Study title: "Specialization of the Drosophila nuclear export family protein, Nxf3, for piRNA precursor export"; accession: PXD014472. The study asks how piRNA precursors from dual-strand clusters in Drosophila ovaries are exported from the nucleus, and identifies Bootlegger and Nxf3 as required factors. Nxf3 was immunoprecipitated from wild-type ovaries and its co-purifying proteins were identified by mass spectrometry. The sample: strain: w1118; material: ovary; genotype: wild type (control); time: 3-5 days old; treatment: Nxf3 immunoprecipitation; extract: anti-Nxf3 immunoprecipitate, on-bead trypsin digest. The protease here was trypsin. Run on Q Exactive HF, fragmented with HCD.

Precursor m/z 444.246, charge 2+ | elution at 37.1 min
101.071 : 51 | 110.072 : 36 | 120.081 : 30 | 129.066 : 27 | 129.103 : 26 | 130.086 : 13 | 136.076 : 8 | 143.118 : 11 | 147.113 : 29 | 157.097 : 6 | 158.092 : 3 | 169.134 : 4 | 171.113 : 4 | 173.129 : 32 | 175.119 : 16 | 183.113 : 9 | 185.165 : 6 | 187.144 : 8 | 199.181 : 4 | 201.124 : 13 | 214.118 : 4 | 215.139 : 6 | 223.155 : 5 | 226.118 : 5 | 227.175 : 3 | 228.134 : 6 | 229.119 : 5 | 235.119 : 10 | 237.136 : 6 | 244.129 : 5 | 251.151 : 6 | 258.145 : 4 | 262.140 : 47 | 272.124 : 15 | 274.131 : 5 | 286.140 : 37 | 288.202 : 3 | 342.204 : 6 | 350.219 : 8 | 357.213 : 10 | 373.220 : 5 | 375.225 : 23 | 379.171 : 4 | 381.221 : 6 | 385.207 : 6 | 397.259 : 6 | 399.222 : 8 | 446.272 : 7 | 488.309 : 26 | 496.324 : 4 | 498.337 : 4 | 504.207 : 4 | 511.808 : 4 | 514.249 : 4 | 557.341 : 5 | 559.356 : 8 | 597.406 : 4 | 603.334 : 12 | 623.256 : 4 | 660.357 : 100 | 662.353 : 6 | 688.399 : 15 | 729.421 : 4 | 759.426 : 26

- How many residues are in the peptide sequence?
  9 residues in total.

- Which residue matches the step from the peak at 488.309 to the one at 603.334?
  A difference of 115.025 is observed; it matches aspartate (D), residue mass 115.027.

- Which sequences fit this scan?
  GAVGDLLDK, probability 0.99

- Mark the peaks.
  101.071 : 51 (a2+) | 110.072 : 36 (?) | 120.081 : 30 (?) | 129.066 : 27 (b2+) | 129.103 : 26 (y1-H2O+) | 130.086 : 13 (y1-NH3+) | 136.076 : 8 (?) | 143.118 : 11 (internal AV-CO) | 147.113 : 29 (y1+) | 157.097 : 6 (internal VG) | 158.092 : 3 (?) | 169.134 : 4 (?) | 171.113 : 4 (internal AV) | 173.129 : 32 (?) | 175.119 : 16 (?) | 183.113 : 9 (?) | 185.165 : 6 (?) | 187.144 : 8 (?) | 199.181 : 4 (internal LL-CO) | 201.124 : 13 (internal DL-CO) | 214.118 : 4 (?) | 215.139 : 6 (?) | 223.155 : 5 (?) | 226.118 : 5 (?) | 227.175 : 3 (internal LL) | 228.134 : 6 (b3+) | 229.119 : 5 (internal DL) | 235.119 : 10 (?) | 237.136 : 6 (?) | 244.129 : 5 (y2-H2O+) | 251.151 : 6 (?) | 258.145 : 4 (?) | 262.140 : 47 (y2+) | 272.124 : 15 (internal VGD) | 274.131 : 5 (?) | 286.140 : 37 (internal GDL) | 288.202 : 3 (?) | 342.204 : 6 (internal DLL) | 350.219 : 8 (?) | 357.213 : 10 (y3-H2O+) | 373.220 : 5 (?) | 375.225 : 23 (y3+) | 379.171 : 4 (?) | 381.221 : 6 (?) | 385.207 : 6 (internal VGDL) | 397.259 : 6 (?) | 399.222 : 8 (internal GDLL) | 446.272 : 7 (?) | 488.309 : 26 (y4+) | 496.324 : 4 (?) | 498.337 : 4 (?) | 504.207 : 4 (?) | 511.808 : 4 (?) | 514.249 : 4 (?) | 557.341 : 5 (?) | 559.356 : 8 (?) | 597.406 : 4 (?) | 603.334 : 12 (y5+) | 623.256 : 4 (?) | 660.357 : 100 (y6+) | 662.353 : 6 (?) | 688.399 : 15 (?) | 729.421 : 4 (?) | 759.426 : 26 (y7+)